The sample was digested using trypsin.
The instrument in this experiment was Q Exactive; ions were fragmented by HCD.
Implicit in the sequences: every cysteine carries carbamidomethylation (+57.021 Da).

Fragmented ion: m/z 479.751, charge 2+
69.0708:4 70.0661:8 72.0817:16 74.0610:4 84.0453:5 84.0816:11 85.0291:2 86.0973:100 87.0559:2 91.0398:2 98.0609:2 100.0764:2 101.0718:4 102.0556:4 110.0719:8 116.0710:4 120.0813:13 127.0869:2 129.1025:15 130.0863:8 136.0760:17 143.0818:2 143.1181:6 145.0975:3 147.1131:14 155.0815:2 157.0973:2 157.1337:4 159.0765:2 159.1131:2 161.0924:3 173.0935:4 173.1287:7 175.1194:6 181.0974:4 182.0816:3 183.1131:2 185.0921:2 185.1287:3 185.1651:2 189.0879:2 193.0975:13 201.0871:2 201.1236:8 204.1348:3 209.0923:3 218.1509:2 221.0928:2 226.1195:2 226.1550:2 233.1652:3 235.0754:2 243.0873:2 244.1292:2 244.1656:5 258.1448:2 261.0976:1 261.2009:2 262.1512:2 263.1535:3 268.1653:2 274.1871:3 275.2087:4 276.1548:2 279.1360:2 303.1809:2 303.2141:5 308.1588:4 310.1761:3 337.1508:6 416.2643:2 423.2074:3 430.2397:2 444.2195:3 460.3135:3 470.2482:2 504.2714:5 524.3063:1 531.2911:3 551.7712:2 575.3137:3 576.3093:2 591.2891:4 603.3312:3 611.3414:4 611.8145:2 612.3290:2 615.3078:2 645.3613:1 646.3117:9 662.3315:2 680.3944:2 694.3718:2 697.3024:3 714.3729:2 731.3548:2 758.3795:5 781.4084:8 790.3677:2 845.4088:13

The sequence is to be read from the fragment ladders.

The precursor sits at m/z 479.751 with charge 2+, so the neutral mass is 957.487 Da.

The y-ion series, read from the C-terminus, with a start of 19.018 (water plus a proton):
y1 147.1131: +128.0953 = K
y2 310.1761: +163.0630 = Y
y4 524.3063: +214.1302 = a gap that could be L/I + T
y5 611.3414: +87.0351 = S
y6 758.3795: +147.0381 = M(+15.99)
y7 845.4088: +87.0293 = S
Delta mass, final y ion to intact peptide (MH+): 113.09 = L/I

Together the steps give LSM(+15.99)S{214.1302}YK, with each open stretch written as its mass. L stands for leucine or isoleucine, which have the same mass.

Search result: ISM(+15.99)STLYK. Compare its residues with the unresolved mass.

214.1302 = TL (calculated 214.132)
Total: 957.484 Da calculated, 957.487 Da from the precursor.

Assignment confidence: 99%
Peak identities:
- imm T, 74.0610
- imm K-NH3, 84.0816
- imm L/I, 86.0973
- y1-H2O+, 129.1025
- y1-NH3+, 130.0863
- imm Y, 136.0760
- y1+, 147.1131
- a2+, 173.1287
- b2-H2O+, 183.1131
- b2+, 201.1236
- y2+, 310.1761
- y7++, 423.2074
- y4+, 524.3063
- y5+, 611.3414
- y6+, 758.3795
- y7-CH4SO+, 781.4084
- y7+, 845.4088